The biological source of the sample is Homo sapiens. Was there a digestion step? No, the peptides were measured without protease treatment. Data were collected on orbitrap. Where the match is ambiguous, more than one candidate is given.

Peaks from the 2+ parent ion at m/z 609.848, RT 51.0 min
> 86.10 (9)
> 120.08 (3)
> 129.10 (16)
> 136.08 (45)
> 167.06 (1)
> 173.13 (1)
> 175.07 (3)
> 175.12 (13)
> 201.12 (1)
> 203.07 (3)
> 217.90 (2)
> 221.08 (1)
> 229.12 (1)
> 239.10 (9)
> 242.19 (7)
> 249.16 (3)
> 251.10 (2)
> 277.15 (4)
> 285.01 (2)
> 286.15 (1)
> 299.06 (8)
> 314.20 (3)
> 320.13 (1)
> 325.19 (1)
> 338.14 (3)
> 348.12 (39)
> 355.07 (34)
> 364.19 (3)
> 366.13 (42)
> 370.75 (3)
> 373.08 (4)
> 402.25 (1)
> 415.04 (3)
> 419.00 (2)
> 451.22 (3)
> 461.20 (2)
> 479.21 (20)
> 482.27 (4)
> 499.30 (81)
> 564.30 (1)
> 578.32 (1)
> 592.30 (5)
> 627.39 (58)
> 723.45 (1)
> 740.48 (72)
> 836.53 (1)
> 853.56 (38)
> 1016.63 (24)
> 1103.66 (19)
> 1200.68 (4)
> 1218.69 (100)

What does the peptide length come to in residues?
It has 10 residues.

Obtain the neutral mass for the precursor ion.
1217.681 Da. Working: subtract the proton mass 1.00728 from the m/z, then multiply by 2.

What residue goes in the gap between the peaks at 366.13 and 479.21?
The observed gap, 113.08, agrees with the residue mass of leucine or isoleucine (L/I), 113.08.

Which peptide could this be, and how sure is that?
DSYLLKPVQR - near certain

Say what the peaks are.
L/I immonium 86.10 | Y immonium 136.08 | a2 175.07 | y1 175.12 | b2 203.07 | int(LK) 242.19 | int(YL-CO) 249.16 | int(SY) 251.10 | int(YL) 277.15 | y2-NH3 286.15 | y5^2 314.20 | int(PVQ) 325.19 | a3 338.14 | b3-H2O 348.12 | int(SYL) 364.19 | b3 366.13 | y6^2 370.75 | y3 402.25 | a4 451.22 | b4-H2O 461.20 | b4 479.21 | y4-NH3 482.27 | y4 499.30 | a5 564.30 | b5 592.30 | y5 627.39 | y6-NH3 723.45 | y6 740.48 | y7-NH3 836.53 | y7 853.56 | y8 1016.63 | y9 1103.66 | precursor 1218.69

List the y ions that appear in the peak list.
y1, y3, y4, y5, y6, y7, y8 and y9.

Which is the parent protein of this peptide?
Guanine nucleotide exchange factor DBS (MCF2L, O15068), residues 761 to 770; the same sequence is also encoded elsewhere (other genes: 1).